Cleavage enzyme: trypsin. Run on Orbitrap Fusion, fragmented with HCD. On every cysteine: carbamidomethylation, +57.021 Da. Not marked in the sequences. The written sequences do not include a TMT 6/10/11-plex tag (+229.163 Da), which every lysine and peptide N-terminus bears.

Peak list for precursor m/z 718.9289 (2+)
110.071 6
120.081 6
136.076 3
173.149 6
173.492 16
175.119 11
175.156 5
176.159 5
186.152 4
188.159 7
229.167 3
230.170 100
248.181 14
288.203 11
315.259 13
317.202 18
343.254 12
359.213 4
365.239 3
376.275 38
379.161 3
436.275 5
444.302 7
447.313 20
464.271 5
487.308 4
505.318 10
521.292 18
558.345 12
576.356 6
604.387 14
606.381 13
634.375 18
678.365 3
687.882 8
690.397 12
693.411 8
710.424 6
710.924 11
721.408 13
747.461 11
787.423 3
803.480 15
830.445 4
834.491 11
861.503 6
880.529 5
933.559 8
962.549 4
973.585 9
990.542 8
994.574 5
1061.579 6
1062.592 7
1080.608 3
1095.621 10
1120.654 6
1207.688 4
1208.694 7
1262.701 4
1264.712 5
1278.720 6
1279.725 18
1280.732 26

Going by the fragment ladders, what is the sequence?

Given a precursor m/z of 718.9289 and a charge of 2+, the neutral mass equals 1435.843 Da.

y fragments, read from the C-terminus, starting with one water and one proton (19.018):
y1 376.275: +357.257 = K(+229.16)
y2 447.313: +71.038 = A
y3 576.356: +129.043 = E
y4 690.397: +114.041 = N
y5 803.480: +113.083 = L/I
y7 973.585: +170.105 = a gap that fits A + V, or G + L/I (order open)
y8 1120.654: +147.069 = F
Going from the last y ion to the whole peptide (MH+): 316.20 = S with the terminal +229.16

Beginning at a proton (1.007), read the b ions from the N-terminus:
b1 317.202: +316.195 = S with the terminal +229.16
b2 464.271: +147.069 = F
b3 521.292: +57.021 = G
b4 634.375: +113.083 = L/I
b5 747.461: +113.086 = L/I
b6 861.503: +114.042 = N
b7 990.542: +129.039 = E
b8 1061.579: +71.037 = A
From the final b ion to the whole peptide (MH+ minus water): 357.26 = K(+229.16)

The peptide comes out as SFGILNEAK, calculated mass 1435.844 Da. These steps cannot tell L from I.

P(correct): 99%
Ions assigned:
376.275	y1
447.313	y2
576.356	y3
690.397	y4
803.480	y5
973.585	y7
1120.654	y8
317.202	b1
464.271	b2
521.292	b3
634.375	b4
747.461	b5
861.503	b6
990.542	b7
1061.579	b8
558.345	y3-H2O
436.275	a2
606.381	a4
962.549	a7
120.081	imm. F
230.170	intact tag
Another precursor seems to contribute: ITNYIVEK, 2+, precursor 719.44. Ions: b2 444.302, y2 505.318, y3 604.387, b4 721.408, b5 834.491, y5 880.529, b6 933.559, y6 994.574, y7 1095.621